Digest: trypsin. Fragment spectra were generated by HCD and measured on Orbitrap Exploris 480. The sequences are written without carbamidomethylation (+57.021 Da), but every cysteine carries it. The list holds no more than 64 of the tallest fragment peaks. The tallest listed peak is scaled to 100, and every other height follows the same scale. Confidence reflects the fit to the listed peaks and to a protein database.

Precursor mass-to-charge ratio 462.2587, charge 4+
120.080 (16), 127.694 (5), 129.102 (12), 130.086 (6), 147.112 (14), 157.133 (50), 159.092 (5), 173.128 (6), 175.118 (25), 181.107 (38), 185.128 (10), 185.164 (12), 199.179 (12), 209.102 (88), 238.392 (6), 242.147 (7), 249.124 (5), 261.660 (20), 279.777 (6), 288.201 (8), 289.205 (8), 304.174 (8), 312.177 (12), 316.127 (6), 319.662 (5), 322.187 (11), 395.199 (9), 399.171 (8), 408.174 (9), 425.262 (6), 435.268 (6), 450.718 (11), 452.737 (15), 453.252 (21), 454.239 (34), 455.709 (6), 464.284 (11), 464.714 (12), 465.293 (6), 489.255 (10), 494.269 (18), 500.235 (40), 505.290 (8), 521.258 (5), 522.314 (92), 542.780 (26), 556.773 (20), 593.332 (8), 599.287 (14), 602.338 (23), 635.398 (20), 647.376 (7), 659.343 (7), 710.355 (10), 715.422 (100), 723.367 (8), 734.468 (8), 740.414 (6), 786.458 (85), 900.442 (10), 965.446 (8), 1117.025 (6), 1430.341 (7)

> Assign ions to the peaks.
y_1: 175.118
y_2: 312.177
y_3: 425.262
y_4: 522.314
y_4++: 261.660
y_5: 635.398
y_6: 734.468
b_2: 185.128
b_9++: 500.235
b_10++: 556.773
y_4-NH3: 505.290
a_2: 157.133

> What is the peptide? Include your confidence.
1. AIEAHPHENIVIPLHR: 99%

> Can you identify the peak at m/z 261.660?
Identity of m/z 261.660: y_4++ - the last 4 residues (PLHR), charge 2+.

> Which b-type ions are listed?
b2, b9 and b10.